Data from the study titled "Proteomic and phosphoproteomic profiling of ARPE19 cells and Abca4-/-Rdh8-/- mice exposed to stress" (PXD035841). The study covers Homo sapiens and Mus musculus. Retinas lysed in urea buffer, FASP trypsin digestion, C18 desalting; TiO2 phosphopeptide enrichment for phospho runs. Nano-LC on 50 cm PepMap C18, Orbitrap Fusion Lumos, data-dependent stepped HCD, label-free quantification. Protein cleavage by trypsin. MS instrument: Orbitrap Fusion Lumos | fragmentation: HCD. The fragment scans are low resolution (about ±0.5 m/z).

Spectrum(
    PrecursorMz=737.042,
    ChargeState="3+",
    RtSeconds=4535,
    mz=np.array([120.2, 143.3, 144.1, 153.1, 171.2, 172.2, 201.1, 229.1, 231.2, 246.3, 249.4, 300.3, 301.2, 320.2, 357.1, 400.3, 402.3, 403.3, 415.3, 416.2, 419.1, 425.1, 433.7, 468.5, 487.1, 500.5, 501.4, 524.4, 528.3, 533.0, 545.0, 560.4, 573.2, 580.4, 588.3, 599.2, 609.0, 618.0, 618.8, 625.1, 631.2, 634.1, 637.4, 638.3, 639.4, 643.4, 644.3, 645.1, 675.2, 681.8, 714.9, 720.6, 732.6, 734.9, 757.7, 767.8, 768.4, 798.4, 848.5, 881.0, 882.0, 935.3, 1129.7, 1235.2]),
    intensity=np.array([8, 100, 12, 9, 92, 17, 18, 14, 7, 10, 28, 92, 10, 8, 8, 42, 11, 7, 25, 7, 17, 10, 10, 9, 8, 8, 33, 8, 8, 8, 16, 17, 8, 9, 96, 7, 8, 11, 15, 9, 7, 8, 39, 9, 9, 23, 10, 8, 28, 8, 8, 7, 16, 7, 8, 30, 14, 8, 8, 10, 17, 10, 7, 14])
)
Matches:
1. GIEFPMADLDALSPIHTPQR at M+1, probability 85%
Molecular formula: C98H154N26O30S
Share of listed intensity explained: 52%
Cleavages seen: 10 of 19
Source protein: TOM1-like protein 2 (Tom1l2, Q5SRX1)
Location: 148-167
Neutral mass: 2208.104 Da (M+1 peak)
Annotated peaks:
| m/z | ion |
|---|---|
| 143.3 | a2 |
| 588.3 | y16 3+ |
| 171.2 | b2 |
| 300.3 | b3 |
| 400.3 | y3 |
| 637.4 | b12 2+ or y17 3+ |
| 501.4 | y4 |
| 767.8 | y14 2+ |
| 560.4 | y10 2+ |
| 618.0 | y11 2+ |
| 468.5 | y8 2+ |
| 153.1 | b2-H2O |
| 609.0 | y11-H2O 2+ |
| 120.2 | imm(F) |
| 848.5 | y7 |
| 720.6 | b14-H2O 2+ |